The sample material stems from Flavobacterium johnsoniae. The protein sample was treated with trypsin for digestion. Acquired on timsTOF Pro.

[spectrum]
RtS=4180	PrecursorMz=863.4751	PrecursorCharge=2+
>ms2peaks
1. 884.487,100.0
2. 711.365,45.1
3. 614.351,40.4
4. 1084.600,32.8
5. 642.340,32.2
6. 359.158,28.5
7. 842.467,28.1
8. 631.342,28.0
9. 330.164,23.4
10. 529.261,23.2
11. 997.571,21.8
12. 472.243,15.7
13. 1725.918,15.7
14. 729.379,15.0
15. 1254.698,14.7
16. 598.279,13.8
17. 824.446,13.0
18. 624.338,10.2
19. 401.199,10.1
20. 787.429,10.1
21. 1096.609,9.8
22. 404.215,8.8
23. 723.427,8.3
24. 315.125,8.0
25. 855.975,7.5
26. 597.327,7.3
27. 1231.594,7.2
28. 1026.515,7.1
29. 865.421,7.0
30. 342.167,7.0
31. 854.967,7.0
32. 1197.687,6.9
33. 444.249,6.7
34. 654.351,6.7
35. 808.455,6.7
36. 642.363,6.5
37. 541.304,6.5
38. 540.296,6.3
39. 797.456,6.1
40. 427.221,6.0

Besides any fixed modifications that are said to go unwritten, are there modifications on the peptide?
No, none to report.

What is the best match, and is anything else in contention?
ITDAAGLSLPGVNIQEK (99%)

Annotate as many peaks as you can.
{"330.164": "b3", "359.158": "TDAA internal", "401.199": "b4", "404.215": "y3", "444.249": "a5", "472.243": "b5", "529.261": "b6", "614.351": "a7", "624.338": "b7-H2O", "631.342": "y5", "642.340": "b7", "711.365": "b8-H2O", "729.379": "b8", "787.429": "y7", "824.446": "b9-H2O", "842.467": "b9", "854.967": "prec-NH3^2", "884.487": "y8", "997.571": "y9", "1084.600": "y10", "1197.687": "y11", "1254.698": "y12"}

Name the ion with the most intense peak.
m/z 884.487 is assigned as y8, that is, the last 8 residues (PGVNIQEK), charge 1+.

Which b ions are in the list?
b3, b4, b5, b6, b7, b8 and b9.

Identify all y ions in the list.
y3, y5, y7, y8, y9, y10, y11 and y12.